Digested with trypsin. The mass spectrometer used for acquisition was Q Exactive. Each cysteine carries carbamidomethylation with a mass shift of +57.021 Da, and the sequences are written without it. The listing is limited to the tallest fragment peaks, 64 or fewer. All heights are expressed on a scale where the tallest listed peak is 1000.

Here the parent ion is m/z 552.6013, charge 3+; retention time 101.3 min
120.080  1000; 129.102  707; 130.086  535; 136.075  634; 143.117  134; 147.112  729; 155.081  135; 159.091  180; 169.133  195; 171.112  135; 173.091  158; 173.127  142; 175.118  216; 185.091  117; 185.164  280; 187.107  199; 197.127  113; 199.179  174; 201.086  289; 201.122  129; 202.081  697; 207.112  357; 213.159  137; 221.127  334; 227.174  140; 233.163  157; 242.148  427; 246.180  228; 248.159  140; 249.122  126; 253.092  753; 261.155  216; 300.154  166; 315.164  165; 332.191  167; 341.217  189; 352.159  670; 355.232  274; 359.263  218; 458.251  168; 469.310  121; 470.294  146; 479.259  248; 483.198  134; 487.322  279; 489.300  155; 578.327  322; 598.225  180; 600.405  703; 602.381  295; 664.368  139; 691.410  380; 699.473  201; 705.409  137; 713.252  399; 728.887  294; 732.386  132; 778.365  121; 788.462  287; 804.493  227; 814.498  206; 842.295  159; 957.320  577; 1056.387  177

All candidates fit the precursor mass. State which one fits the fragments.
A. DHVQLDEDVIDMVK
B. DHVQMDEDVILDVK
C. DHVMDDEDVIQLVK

DHVMDDEDVIQLVK, listed as C.

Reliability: very strong
Matched peaks:
129.10,y1-18
130.09,y1-17
147.11,y1
246.18,y2
253.09,b2
341.22,VIQ internal
352.16,b3
355.23,IQL internal
359.26,y3
469.31,y4-18
470.29,y4-17
483.20,b4
487.32,y4
598.23,b5
600.41,y5
699.47,y6
713.25,b6
814.50,y7
842.30,b7
957.32,b8
1056.39,b9